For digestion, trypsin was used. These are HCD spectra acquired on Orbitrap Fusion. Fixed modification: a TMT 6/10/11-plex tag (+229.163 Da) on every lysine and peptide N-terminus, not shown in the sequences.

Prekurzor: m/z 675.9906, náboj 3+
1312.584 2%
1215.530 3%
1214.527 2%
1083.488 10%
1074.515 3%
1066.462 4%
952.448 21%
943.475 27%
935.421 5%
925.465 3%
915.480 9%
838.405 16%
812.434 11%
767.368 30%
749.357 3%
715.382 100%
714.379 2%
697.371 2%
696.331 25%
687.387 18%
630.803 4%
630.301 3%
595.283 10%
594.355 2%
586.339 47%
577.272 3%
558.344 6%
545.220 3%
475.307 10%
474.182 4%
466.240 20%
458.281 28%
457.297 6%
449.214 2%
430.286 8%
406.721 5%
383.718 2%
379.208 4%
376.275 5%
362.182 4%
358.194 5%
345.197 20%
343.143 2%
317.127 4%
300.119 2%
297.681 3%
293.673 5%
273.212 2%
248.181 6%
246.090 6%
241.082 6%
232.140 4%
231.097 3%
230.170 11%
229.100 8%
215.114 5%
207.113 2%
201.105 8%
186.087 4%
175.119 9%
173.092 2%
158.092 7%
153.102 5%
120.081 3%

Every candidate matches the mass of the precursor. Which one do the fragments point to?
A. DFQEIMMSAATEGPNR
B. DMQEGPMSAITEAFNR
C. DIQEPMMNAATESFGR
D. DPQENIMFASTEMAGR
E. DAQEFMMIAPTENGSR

DIQEPMMNAATESFGR, choice C. The matched b and y ions number 3 for A, 2 for B, 18 for C, 3 for D and 2 for E.

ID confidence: 0.99
Assigned peaks: Imm-F 120.081; y1-NH3+ 158.092; int AT 173.092; y1+ 175.119; int NA 186.087; int PM-CO 201.105; y2-NH3+ 215.114; int PM 229.100; intact tag 230.170; int TE 231.097; y2+ 232.140; int MN 246.090; int MNA 317.127; b1+ 345.197; y3-NH3+ 362.182; y3+ 379.208; a2+ 430.286; y4-NH3+ 449.214; b2+ 458.281; y4+ 466.240; int PMMN 474.182; int PMMNA 545.220; a3+ 558.344; y5-H2O+ 577.272; b3+ 586.339; y5+ 595.283; a4+ 687.387; y6+ 696.331; b4-H2O+ 697.371; b4+ 715.382; y7-H2O+ 749.357; y7+ 767.368; b5+ 812.434; y8+ 838.405; a6+ 915.480; b6-H2O+ 925.465; y9-NH3+ 935.421; b6+ 943.475; y9+ 952.448; y10-NH3+ 1066.462; b7+ 1074.515; y10+ 1083.488; y11+ 1214.527; y11+ iso1 1215.530